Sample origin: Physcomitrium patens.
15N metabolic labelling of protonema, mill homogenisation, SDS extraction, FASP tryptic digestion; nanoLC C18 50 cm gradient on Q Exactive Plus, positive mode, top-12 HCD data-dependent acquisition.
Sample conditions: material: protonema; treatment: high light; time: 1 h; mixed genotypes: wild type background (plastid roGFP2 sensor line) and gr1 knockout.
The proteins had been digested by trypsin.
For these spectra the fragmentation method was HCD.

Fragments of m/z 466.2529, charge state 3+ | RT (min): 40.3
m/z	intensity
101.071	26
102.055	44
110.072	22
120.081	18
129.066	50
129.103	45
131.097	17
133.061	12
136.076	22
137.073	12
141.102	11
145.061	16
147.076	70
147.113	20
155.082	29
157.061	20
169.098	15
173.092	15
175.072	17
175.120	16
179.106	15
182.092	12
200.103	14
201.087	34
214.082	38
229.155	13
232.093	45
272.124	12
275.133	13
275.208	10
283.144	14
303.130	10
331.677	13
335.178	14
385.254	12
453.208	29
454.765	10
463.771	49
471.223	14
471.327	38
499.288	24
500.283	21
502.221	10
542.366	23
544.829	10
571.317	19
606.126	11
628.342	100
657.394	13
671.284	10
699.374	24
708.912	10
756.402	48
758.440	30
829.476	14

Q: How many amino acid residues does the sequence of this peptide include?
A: A total of 14 residues.

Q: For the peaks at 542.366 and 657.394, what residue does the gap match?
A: Gap 115.028: aspartate (D), residue mass 115.027.

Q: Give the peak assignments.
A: {"101.071": "a1", "102.055": "imm. E", "129.103": "y1-H2O", "147.113": "y1", "182.092": "b2-H2O", "200.103": "b2", "272.124": "internal AAE", "275.208": "y2", "453.208": "b5-H2O", "454.765": "y9-H2O++", "463.771": "y9++", "471.223": "b5", "471.327": "y4", "499.288": "y10++", "542.366": "y5", "657.394": "y6", "758.440": "y7", "829.476": "y8"}

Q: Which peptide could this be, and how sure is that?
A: {"QAAEAPATDAPVKK": "99%"}

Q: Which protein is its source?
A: Ribosomal protein L19 (LOC112295642, A0A2K1J123), residues 192 to 205.

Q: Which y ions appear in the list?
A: y1, y2, y4, y5, y6, y7, y8, y9 and y10.